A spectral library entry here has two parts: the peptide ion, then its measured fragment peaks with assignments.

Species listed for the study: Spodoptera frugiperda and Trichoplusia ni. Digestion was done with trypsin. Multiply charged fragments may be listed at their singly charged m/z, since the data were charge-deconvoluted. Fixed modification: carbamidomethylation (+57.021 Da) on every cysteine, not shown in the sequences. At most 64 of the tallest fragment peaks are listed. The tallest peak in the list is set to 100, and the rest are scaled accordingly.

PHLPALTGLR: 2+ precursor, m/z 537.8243
- 110.072 15 (imm(H))
- 112.087 1 (imm(R-NH3))
- 120.081 11
- 126.055 2
- 129.102 6
- 130.086 3
- 136.076 5
- 143.118 11 (internal GL-CO)
- 147.113 5
- 155.081 2
- 157.134 4 (internal AL-CO)
- 158.092 3 (y1-NH3+)
- 162.102 3
- 166.061 15
- 169.097 3 (internal PA)
- 171.113 4 (internal GL)
- 172.087 3
- 175.119 17 (y1+)
- 183.055 16
- 183.149 4 (internal LP-CO)
- 185.071 3
- 185.092 3
- 185.128 3 (internal AL)
- 207.125 7 (a2+)
- 211.144 2 (internal LP)
- 212.103 3
- 213.087 6
- 215.139 2 (internal LT)
- 218.150 1
- 223.155 9 (internal HL-CO)
- 228.135 4
- 230.113 17
- 235.119 100 (b2+)
- 243.134 3
- 244.092 1
- 251.150 10 (internal HL)
- 271.176 3 (y2-NH3+)
- 272.134 2
- 282.181 3 (internal LPA)
- 330.124 2
- 343.197 2 (internal ALTG)
- 348.203 10 (b3+)
- 383.228 1 (internal PALT)
- 400.256 9
- 402.247 3
- 412.165 1
- 429.245 2 (y4-NH3+)
- 549.314 13
- 553.335 1 (internal PALTGL)
- 630.394 2 (y6+)
- 634.356 2
- 645.356 2
- 710.422 4 (y7-NH3+)
- 727.445 76 (y7+)
- 731.362 33
- 748.388 3
- 823.505 1 (y8-NH3+)
- 840.529 24 (y8+)
- 863.416 5
- 866.415 1
- 903.529 2
- 960.468 6
- 977.588 3 (y9+)
- 987.576 2
Confidence in the match: confident

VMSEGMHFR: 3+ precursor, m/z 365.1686
- 110.072 25 (imm(H))
- 110.097 8
- 113.071 4
- 120.081 100 (imm(F))
- 126.055 9
- 129.102 59
- 129.594 5
- 130.086 11
- 136.076 8
- 138.092 4
- 146.064 9
- 147.113 17
- 154.050 8
- 155.118 57
- 156.077 5
- 171.077 9
- 175.119 27 (y1+)
- 182.129 14
- 183.113 36
- 189.087 25
- 191.085 10
- 195.076 7
- 199.181 5
- 200.140 10
- 203.121 23 (a2+)
- 210.124 17
- 217.082 12
- 218.150 5
- 219.080 4
- 226.119 12
- 228.135 5
- 230.127 12 (y3++)
- 233.165 20
- 244.129 13
- 257.198 4
- 274.104 10 (internal SEG)
- 275.208 22
- 322.187 21 (y2+)
- 326.128 6 (internal GMH)
- 329.145 8
- 357.193 24
- 390.235 14
- 442.222 5 (y3-NH3+)
- 459.247 24 (y3+)
- 502.266 7
- 515.328 4
- 546.324 13
- 579.337 6
- 581.281 4
- 584.322 6
- 590.288 7 (y4+)
- 603.347 41
- 614.356 7
- 614.378 4
- 616.346 7
- 630.281 4 (y5-NH3+)
- 647.308 63 (y5+)
- 696.335 8
- 716.430 9
- 758.340 16 (y6-H2O+)
- 768.375 5
- 776.351 17 (y6+)
- 845.372 4 (y7-H2O+)
- 863.381 29 (y7+)
Confidence in the match: confident

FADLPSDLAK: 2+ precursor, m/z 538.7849
- 110.072 12
- 120.081 100 (imm(F))
- 121.040 3
- 129.066 3
- 129.102 16 (y1-H2O+)
- 130.086 8 (y1-NH3+)
- 136.076 18
- 141.102 7
- 147.113 15 (y1+)
- 169.097 3
- 169.134 5
- 171.077 3
- 173.129 7
- 175.119 9
- 181.061 3
- 183.149 4 (internal LP-CO)
- 185.092 7 (internal PS)
- 191.118 35 (a2+)
- 197.129 5
- 199.071 6
- 199.181 2
- 201.124 8 (y2-NH3+)
- 211.144 3 (internal LP)
- 213.088 3
- 215.139 4
- 216.098 9
- 218.150 10 (y2+)
- 219.113 18 (b2+)
- 226.082 4
- 229.118 3 (internal DL)
- 240.098 4
- 243.133 5
- 244.093 6
- 244.166 4
- 249.160 2
- 277.154 3
- 282.109 4 (internal PSD-H2O)
- 300.119 21 (internal PSD)
- 317.218 3
- 325.187 3
- 331.234 6 (y3+)
- 334.140 30 (b3+)
- 385.210 7
- 387.190 2 (internal SDLA)
- 406.198 3
- 413.203 12 (internal DLPS)
- 430.303 2
- 446.260 3 (y4+)
- 456.247 4 (y9-H2O++)
- 484.241 7 (internal PSDLA)
- 504.280 3
- 533.294 3 (y5+)
- 552.263 2
- 559.347 3
- 568.344 3
- 612.336 3 (y6-H2O+)
- 630.347 36 (y6+)
- 672.427 5
- 743.434 7 (y7+)
- 761.384 2
- 817.446 3
- 835.491 3
- 858.457 11 (y8+)
- 929.494 5 (y9+)
Confidence in the match: confident

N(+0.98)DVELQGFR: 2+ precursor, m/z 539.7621
- 110.072 39
- 120.081 39 (imm(F))
- 129.102 44
- 130.050 8
- 130.086 17
- 136.076 42
- 147.113 27
- 155.118 8
- 156.077 17
- 157.134 9
- 158.045 22
- 158.092 15 (y1-NH3+)
- 166.086 28
- 173.129 13
- 175.119 60 (y1+)
- 183.055 10
- 183.113 9
- 185.056 27
- 185.092 11
- 185.130 9
- 185.165 98
- 187.108 14
- 197.128 8
- 199.180 69
- 201.123 28
- 203.066 17 (a2+)
- 213.160 20
- 227.175 19
- 229.118 24
- 231.061 77 (b2+)
- 249.160 16
- 260.197 8
- 277.153 8
- 284.124 13
- 294.182 17
- 302.134 11 (a3+)
- 314.145 9
- 321.155 11
- 322.189 8 (y2+)
- 330.130 11 (b3+)
- 338.183 15
- 343.164 8
- 362.182 9 (y3-NH3+)
- 379.209 39 (y3+)
- 399.187 9
- 414.235 8
- 442.231 9
- 451.269 9
- 490.241 16 (y4-NH3+)
- 507.267 43 (y4+)
- 529.273 8
- 551.320 10
- 620.351 88 (y5+)
- 638.351 12
- 651.381 13
- 731.380 21 (y6-H2O+)
- 735.404 57
- 749.394 100 (y6+)
- 752.430 36
- 848.458 38 (y7+)
- 850.433 22
- 867.457 90
- 963.491 9 (y8+)
- 966.526 15
Confidence in the match: confident